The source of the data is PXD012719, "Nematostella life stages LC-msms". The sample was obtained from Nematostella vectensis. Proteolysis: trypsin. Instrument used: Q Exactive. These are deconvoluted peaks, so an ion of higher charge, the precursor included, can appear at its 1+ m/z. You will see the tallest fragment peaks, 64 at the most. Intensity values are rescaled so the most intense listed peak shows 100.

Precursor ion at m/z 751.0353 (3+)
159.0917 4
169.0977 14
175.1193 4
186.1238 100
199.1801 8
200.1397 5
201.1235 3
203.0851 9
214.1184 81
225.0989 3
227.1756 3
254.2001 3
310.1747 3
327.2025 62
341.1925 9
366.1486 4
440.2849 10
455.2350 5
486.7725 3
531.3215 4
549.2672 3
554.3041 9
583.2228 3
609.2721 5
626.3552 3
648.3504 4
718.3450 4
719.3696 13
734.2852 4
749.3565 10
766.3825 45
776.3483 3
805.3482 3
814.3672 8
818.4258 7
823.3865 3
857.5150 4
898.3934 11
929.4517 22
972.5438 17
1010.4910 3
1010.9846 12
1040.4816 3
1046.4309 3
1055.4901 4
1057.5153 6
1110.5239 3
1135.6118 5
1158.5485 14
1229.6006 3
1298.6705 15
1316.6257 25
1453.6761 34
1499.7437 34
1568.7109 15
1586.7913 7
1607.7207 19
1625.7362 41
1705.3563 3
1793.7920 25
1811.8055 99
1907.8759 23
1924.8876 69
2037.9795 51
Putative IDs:
1. NVIIWGN(deam)HSATQYPDVNHGK | near certain, 98%
Mods: deamidation on N7
Formula: C100H147N29O31
Calculated mass: 2250.0818 Da
Share of listed intensity explained: 80%
Backbone bonds with an ion: 15 of 19
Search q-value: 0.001
Source protein: Malate dehydrogenase, cytoplasmic (NEMVEDRAFT_v1g185681, A7S4V3)
Residues: 180-199
Taxon: Nematostella vectensis
What each peak is:
159.0917 4 imm. W
169.0977 14 ?
175.1193 4 ?
186.1238 100 a2
199.1801 8 internal-II-CO
200.1397 5 ?
201.1235 3 ?
203.0851 9 ?
214.1184 81 b2
225.0989 3 internal-HS
227.1756 3 internal-II
254.2001 3 ?
310.1747 3 b3-NH3
327.2025 62 b3
341.1925 9 y3
366.1486 4 ?
440.2849 10 b4
455.2350 5 y4
486.7725 3 ?
531.3215 4 ?
549.2672 3 ?
554.3041 9 y5
583.2228 3 ?
609.2721 5 ?
626.3552 3 ?
648.3504 4 ?
718.3450 4 y13-H2O²⁺
719.3696 13 ?
734.2852 4 ?
749.3565 10 y7-NH3
766.3825 45 y7
776.3483 3 y14-NH3²⁺
805.3482 3 ?
814.3672 8 ?
818.4258 7 ?
823.3865 3 ?
857.5150 4 ?
898.3934 11 ?
929.4517 22 y8
972.5438 17 ?
1010.4910 3 y18-H2O²⁺
1010.9846 12 y18-NH3²⁺
1040.4816 3 y9-NH3
1046.4309 3 ?
1055.4901 4 ?
1057.5153 6 y9
1110.5239 3 ?
1135.6118 5 ?
1158.5485 14 y10
1229.6006 3 y11
1298.6705 15 ?
1316.6257 25 y12
1453.6761 34 y13
1499.7437 34 ?
1568.7109 15 y14
1586.7913 7 ?
1607.7207 19 y15-H2O
1625.7362 41 y15
1705.3563 3 ?
1793.7920 25 y16-H2O
1811.8055 99 y16
1907.8759 23 y17-NH3
1924.8876 69 y17
2037.9795 51 y18